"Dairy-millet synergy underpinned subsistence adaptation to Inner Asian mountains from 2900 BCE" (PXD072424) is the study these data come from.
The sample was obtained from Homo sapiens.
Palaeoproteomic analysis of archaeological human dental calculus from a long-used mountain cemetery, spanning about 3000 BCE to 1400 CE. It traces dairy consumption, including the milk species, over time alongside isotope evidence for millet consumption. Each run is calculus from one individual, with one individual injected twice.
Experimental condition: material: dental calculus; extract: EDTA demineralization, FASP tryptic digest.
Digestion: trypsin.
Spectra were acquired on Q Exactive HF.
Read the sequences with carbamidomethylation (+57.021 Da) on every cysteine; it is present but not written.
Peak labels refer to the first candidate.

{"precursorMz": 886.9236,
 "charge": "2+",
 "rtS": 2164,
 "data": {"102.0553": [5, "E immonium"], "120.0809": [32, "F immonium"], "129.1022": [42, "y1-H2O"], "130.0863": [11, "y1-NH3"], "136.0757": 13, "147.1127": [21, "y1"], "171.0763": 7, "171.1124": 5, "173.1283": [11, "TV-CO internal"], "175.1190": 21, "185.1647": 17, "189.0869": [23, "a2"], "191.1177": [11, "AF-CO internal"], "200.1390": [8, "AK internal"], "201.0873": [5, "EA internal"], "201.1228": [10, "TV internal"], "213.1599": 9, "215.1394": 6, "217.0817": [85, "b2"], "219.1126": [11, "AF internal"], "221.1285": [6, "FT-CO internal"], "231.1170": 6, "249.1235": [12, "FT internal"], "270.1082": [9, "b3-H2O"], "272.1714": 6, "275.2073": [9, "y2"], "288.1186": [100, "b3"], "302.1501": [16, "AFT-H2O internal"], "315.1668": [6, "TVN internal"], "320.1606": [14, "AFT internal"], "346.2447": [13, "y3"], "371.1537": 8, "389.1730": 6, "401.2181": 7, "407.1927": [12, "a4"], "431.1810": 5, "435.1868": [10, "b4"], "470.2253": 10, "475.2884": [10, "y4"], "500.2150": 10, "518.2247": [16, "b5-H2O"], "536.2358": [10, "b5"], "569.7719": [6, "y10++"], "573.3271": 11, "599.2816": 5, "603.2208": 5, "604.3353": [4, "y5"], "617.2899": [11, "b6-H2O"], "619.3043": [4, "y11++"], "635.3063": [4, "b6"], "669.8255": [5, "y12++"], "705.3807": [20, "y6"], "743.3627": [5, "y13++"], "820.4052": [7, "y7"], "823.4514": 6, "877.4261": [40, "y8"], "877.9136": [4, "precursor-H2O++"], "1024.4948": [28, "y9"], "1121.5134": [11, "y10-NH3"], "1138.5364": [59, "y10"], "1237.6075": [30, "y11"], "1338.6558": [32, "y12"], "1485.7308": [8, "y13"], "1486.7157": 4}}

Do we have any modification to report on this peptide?
No reportable modification.

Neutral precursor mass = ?
Multiplying (m/z − 1.00728) by 2 gives a neutral mass of 1771.833 Da.

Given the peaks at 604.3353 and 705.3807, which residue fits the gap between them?
A difference of 101.0454 is observed; it matches threonine (T), residue mass 101.0477.

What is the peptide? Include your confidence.
SEAFTVNFGDTEEAKK
Estimated confidence: secure

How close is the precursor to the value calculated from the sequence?
The computed m/z is 886.9205; the error is therefore +3.5 ppm.

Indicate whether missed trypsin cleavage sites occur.
Yes, 1: after K15.